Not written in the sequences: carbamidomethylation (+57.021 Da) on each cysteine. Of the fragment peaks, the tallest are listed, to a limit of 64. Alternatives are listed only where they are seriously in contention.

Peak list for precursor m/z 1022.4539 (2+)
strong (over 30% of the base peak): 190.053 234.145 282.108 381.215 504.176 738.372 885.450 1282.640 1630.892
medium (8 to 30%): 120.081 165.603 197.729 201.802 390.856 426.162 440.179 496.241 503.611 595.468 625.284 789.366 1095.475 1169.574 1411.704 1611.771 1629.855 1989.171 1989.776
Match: [Acetyl]-M[Oxidation]ENAEEIFHFLEDFSK (almost certain)
Modified residues: acetylation on the N-terminus and oxidation on M1
Formula: C92H130N20O31S
Monoisotopic mass: 2042.8932 Da
Error: +0.0 ppm
Matched intensity: 62%
Bonds covered: 12 of 15
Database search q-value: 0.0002
Order not shown by the fragments: E2-N3, F8-H9, S15-K16
Fragment assignments: 234.145 -> y2+ | 381.215 -> y3+ | 496.241 -> y4+ | 625.284 -> y5+ | 738.372 -> y6+ | 885.450 -> y7+ | 1169.574 -> y9+ | 1282.640 -> y10+ | 1411.704 -> y11+ | 1611.771 -> y13+ | 190.053 -> b1+ | 504.176 -> b4+ | 440.179 -> b4-CH4SO+ | 1095.475 -> b9-CH4SO+ | 120.081 -> Imm-F

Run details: Organisms in this study: Spodoptera frugiperda and Trichoplusia ni. Cell pellets lysed by sonication in RapiGest, reduced/alkylated, TCA precipitated, LysC/trypsin digested, HLB desalted, offline high-pH RP fractionation into 10 pooled fractions; nanoLC-MS/MS DDA HCD on Orbitrap Fusion Lumos. Conditions of this sample: strain: High Five; material: cells; extract: tryptic peptides, high pH reversed-phase prefractionated; method: MaxQuant Andromeda peak list, HCD FTMS. The peptides result from digestion with trypsin. Fragment peaks have been charge-reduced to 1+ wherever their charge could be determined.